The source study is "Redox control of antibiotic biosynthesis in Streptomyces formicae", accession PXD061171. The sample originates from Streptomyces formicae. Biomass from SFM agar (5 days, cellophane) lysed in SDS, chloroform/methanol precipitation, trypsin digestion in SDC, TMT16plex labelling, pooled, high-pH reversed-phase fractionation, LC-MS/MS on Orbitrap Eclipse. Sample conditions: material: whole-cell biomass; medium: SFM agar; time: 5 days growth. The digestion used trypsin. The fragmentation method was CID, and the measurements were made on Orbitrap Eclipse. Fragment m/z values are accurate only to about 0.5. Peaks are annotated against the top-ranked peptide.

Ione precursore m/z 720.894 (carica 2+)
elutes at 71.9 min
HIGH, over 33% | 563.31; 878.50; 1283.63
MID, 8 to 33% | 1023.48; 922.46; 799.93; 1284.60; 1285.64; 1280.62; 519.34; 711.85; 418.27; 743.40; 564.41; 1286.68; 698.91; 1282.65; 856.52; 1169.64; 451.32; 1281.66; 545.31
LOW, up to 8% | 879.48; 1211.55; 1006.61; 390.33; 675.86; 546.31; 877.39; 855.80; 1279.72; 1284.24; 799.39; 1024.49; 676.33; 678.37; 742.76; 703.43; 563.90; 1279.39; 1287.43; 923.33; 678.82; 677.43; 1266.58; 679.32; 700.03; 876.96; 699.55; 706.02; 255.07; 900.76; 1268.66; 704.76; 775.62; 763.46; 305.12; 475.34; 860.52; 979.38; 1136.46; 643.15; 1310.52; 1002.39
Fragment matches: 563.31 y4, 678.37 y5, 922.46 y7, 1023.48 y8, 418.27 b1, 519.34 b2, 763.46 b4, 878.50 b5, 1006.61 b6, 1169.64 b7, 1266.58 b8, 255.07 y2-NH3, 545.31 y4-H2O, 860.52 b5-H2O, 390.33 a1, 711.85 precursor-H2O++, 879.48 b5 isotope, 923.33 y7 isotope, 1024.49 y8 isotope
Ranking: {"(+304.21)-LTPFDQYPR": 0.99}
Modifications: a TMTpro tag on the N-terminus
Calculated monoisotopic mass: 1439.7734 Da
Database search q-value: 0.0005
Observed mass: 1439.773 Da